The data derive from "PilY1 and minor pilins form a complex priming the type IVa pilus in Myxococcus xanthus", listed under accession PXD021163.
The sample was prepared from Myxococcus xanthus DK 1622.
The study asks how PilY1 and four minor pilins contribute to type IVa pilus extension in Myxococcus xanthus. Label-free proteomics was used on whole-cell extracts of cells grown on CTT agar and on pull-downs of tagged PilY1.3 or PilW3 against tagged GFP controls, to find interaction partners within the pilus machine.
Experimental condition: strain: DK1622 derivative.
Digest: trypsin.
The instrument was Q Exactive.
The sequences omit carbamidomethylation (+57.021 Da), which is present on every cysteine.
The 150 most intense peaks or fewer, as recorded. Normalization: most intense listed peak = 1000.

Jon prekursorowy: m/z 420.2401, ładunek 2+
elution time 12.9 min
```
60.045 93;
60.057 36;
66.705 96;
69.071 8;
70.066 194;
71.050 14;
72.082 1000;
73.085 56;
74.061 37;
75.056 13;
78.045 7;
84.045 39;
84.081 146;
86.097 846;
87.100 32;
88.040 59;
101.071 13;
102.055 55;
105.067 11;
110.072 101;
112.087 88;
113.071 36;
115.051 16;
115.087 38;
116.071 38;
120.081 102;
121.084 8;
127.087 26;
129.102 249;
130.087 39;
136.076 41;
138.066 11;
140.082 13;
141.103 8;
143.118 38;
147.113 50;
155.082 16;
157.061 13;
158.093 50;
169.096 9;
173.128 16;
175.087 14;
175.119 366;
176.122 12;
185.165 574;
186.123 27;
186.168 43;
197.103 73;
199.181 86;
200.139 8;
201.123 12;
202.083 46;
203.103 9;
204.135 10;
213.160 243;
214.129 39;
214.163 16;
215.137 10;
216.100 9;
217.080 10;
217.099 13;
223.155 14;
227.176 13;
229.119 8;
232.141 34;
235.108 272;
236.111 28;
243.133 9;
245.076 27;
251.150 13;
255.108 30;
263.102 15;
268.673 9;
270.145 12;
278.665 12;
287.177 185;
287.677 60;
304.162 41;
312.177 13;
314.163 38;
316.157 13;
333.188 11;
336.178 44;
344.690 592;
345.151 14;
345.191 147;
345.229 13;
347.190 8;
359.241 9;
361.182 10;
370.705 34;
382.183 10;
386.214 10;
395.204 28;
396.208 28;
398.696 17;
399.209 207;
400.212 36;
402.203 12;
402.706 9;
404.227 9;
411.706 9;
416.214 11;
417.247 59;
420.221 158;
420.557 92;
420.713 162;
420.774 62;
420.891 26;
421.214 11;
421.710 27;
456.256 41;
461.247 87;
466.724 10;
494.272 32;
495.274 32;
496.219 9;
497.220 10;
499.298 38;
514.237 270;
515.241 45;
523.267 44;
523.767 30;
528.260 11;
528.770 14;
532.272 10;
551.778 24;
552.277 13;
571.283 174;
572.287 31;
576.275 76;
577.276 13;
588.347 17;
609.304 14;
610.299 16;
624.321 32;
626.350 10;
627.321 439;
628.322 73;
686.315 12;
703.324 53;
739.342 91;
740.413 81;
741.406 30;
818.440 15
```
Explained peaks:
immonium S: 60.045
immonium V: 72.082
immonium V iso1: 73.085
immonium L/I: 86.097
immonium L/I iso1: 87.100
immonium D: 88.040
immonium H: 110.072
immonium R-NH3: 112.087
y1-NH3: 158.093
y1: 175.119
y1 iso1: 176.122
a2: 185.165
a2 iso1: 186.168
internal LI-CO: 199.181
internal ID-CO: 201.123
b2: 213.160
b2 iso1: 214.163
internal LI: 227.176
internal ID: 229.119
y2: 312.177
y5(2+): 314.163
b6(2+): 333.188
y6(2+): 370.705
y3-NH3: 382.183
y3: 399.209
y3 iso1: 400.212
y4: 514.237
y4 iso1: 515.241
y5-H2O: 609.304
y5-NH3: 610.299
y5: 627.321
y5 iso1: 628.322
y6: 740.413
Candidate: VLIDSHR (99%)
Mods: none; Calculated monoisotopic mass: 838.4661 Da; Mass error: -0.5 ppm; Cleavages seen: 6 of 6; Protein: Putative alanine dehydrogenase (MXAN_7463, Q1CVK6); Location: 142-148; Protein's organism: Myxococcus xanthus; Stretches of unproven order: none